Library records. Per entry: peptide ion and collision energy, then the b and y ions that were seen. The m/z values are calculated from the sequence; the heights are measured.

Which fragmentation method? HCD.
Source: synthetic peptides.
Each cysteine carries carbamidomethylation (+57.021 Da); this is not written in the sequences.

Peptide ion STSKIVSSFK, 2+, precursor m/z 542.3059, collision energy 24
m/z 147.113; intensity 31; ion y1 | m/z 189.087; intensity 36; ion b2 | m/z 294.181; intensity 9; ion y2 |
m/z 381.213; intensity 10; ion y3 | m/z 404.214; intensity 10; ion b4 | m/z 404.750; intensity 13; ion y7++ |
m/z 448.266; intensity 100; ion y8++ | m/z 468.245; intensity 36; ion y4 | m/z 469.253; intensity 5; ion b9++ |
m/z 498.790; intensity 30; ion y9++ | m/z 517.298; intensity 28; ion b5 | m/z 567.314; intensity 49; ion y5 |
m/z 616.366; intensity 21; ion b6 | m/z 680.398; intensity 83; ion y6 | m/z 703.398; intensity 8; ion b7 |
m/z 790.430; intensity 9; ion b8 | m/z 808.493; intensity 23; ion y7 | m/z 895.525; intensity 71; ion y8 |
m/z 937.499; intensity 22; ion b9

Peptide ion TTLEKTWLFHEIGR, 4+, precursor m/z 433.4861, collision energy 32
m/z 175.119; intensity 16; ion y1 | m/z 203.103; intensity 25; ion b2 | m/z 232.140; intensity 24; ion y2 |
m/z 306.167; intensity 61; ion y5++ | m/z 345.224; intensity 56; ion y3 | m/z 379.701; intensity 36; ion y6++ |
m/z 429.572; intensity 6; ion y10+++ | m/z 436.243; intensity 36; ion y7++ | m/z 474.267; intensity 100; ion y4 |
m/z 510.281; intensity 13; ion y12+++ | m/z 529.283; intensity 38; ion y8++ | m/z 543.963; intensity 6; ion y13+++ |
m/z 579.806; intensity 48; ion y9++ | m/z 611.326; intensity 84; ion y5 | m/z 643.854; intensity 34; ion y10++ |
m/z 708.375; intensity 18; ion y11++ | m/z 758.394; intensity 71; ion y6 | m/z 871.478; intensity 42; ion y7 |
m/z 1057.558; intensity 23; ion y8 | m/z 1158.605; intensity 18; ion y9

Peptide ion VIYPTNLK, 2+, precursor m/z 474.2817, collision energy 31
m/z 147.113; intensity 11; ion y1 | m/z 213.160; intensity 52; ion b2 | m/z 260.197; intensity 3; ion y2 |
m/z 286.674; intensity 11; ion y5++ | m/z 368.205; intensity 14; ion y6++ | m/z 374.240; intensity 9; ion y3 |
m/z 376.223; intensity 2; ion b3 | m/z 475.287; intensity 9; ion y4 | m/z 572.340; intensity 75; ion y5 |
m/z 735.404; intensity 100; ion y6 | m/z 848.488; intensity 8; ion y7

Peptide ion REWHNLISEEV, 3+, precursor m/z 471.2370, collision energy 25
m/z 118.086; intensity 52; ion y1 | m/z 247.129; intensity 2; ion y2 | m/z 286.151; intensity 2; ion b2 |
m/z 305.148; intensity 2; ion b4++ | m/z 362.170; intensity 45; ion b5++ | m/z 418.712; intensity 100; ion b6++ |
m/z 472.230; intensity 3; ion b3 | m/z 475.254; intensity 47; ion b7++ | m/z 518.770; intensity 28; ion b8++ |
m/z 583.291; intensity 48; ion b9++ | m/z 609.289; intensity 10; ion b4 | m/z 647.812; intensity 46; ion b10++ |
m/z 723.332; intensity 6; ion b5 | m/z 836.416; intensity 15; ion b6 | m/z 949.500; intensity 19; ion b7 |
m/z 1036.532; intensity 1; ion b8 | m/z 1165.575; intensity 3; ion b9

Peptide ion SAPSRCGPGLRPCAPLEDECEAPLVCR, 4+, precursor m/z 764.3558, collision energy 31
m/z 159.076; intensity 4; ion b2 | m/z 175.119; intensity 7; ion y1 | m/z 322.681; intensity 28; ion y5++ |
m/z 335.150; intensity 11; ion y2 | m/z 358.200; intensity 4; ion y6++ | m/z 434.218; intensity 15; ion y3 |
m/z 489.903; intensity 1; ion b14+++ | m/z 492.240; intensity 1; ion b10++ | m/z 499.262; intensity 2; ion b5 |
m/z 502.736; intensity 3; ion y8++ | m/z 547.302; intensity 8; ion y4 | m/z 570.291; intensity 4; ion b11++ |
m/z 602.963; intensity 1; ion b17+++ | m/z 641.305; intensity 3; ion b18+++ | m/z 644.355; intensity 100; ion y5 |
m/z 684.319; intensity 1; ion b19+++ | m/z 698.832; intensity 3; ion b13++ | m/z 715.392; intensity 29; ion y6 |
m/z 734.351; intensity 30; ion b14++ | m/z 839.419; intensity 25; ion b16++ | m/z 844.435; intensity 18; ion y7 |
m/z 903.941; intensity 33; ion b17++ | m/z 933.765; intensity 2; ion y24+++ | m/z 961.454; intensity 36; ion b18++ |
m/z 1004.465; intensity 10; ion y8 | m/z 1025.975; intensity 33; ion b19++ | m/z 1105.991; intensity 4; ion b20++ |
m/z 1170.512; intensity 9; ion b21++ | m/z 1206.031; intensity 7; ion b22++

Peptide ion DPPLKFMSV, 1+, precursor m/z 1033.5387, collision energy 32
m/z 205.118; intensity 1; ion y2 | m/z 213.087; intensity 9; ion b2 | m/z 310.140; intensity 26; ion b3 |
m/z 336.159; intensity 1; ion y3 | m/z 423.224; intensity 17; ion b4 | m/z 483.227; intensity 1; ion y4 |
m/z 551.319; intensity 6; ion b5 | m/z 611.322; intensity 18; ion y5 | m/z 698.387; intensity 15; ion b6 |
m/z 724.406; intensity 2; ion y6 | m/z 821.459; intensity 11; ion y7 | m/z 829.428; intensity 9; ion b7 |
m/z 916.460; intensity 4; ion b8 | m/z 918.512; intensity 100; ion y8

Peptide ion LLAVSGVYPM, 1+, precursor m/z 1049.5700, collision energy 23
m/z 247.111; intensity 9; ion y2 | m/z 397.281; intensity 3; ion b4 | m/z 410.174; intensity 15; ion y3 |
m/z 541.334; intensity 17; ion b6 | m/z 640.403; intensity 52; ion b7 | m/z 653.296; intensity 6; ion y6 |
m/z 752.365; intensity 4; ion y7 | m/z 803.466; intensity 100; ion b8 | m/z 823.402; intensity 4; ion y8 |
m/z 900.519; intensity 4; ion b9

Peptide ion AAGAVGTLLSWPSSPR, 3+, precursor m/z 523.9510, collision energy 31
m/z 143.081; intensity 27; ion b2 | m/z 175.119; intensity 7; ion y1 | m/z 200.103; intensity 33; ion b3 |
m/z 271.140; intensity 17; ion b4 | m/z 272.148; intensity 16; ion y5++ | m/z 272.172; intensity 6; ion y2 |
m/z 359.204; intensity 7; ion y3 | m/z 370.208; intensity 4; ion b5 | m/z 446.236; intensity 14; ion y4 |
m/z 543.289; intensity 100; ion y5 | m/z 572.311; intensity 3; ion y10++ | m/z 600.822; intensity 2; ion y11++ |
m/z 641.362; intensity 13; ion b8 | m/z 650.356; intensity 2; ion y12++ | m/z 729.368; intensity 7; ion y6 |
m/z 929.484; intensity 22; ion y8 | m/z 1042.568; intensity 6; ion y9 | m/z 1200.637; intensity 6; ion y11

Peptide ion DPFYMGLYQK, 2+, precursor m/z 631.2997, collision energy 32
m/z 147.113; intensity 26; ion y1 | m/z 213.087; intensity 68; ion b2 | m/z 275.171; intensity 28; ion y2 |
m/z 360.155; intensity 77; ion b3 | m/z 370.194; intensity 3; ion y6++ | m/z 438.235; intensity 49; ion y3 |
m/z 523.219; intensity 18; ion b4 | m/z 551.319; intensity 11; ion y4 | m/z 573.786; intensity 12; ion y9++ |
m/z 608.340; intensity 62; ion y5 | m/z 654.259; intensity 5; ion b5 | m/z 711.281; intensity 5; ion b6 |
m/z 739.381; intensity 100; ion y6 | m/z 824.365; intensity 8; ion b7 | m/z 902.444; intensity 93; ion y7 |
m/z 987.428; intensity 3; ion b8 | m/z 1049.512; intensity 45; ion y8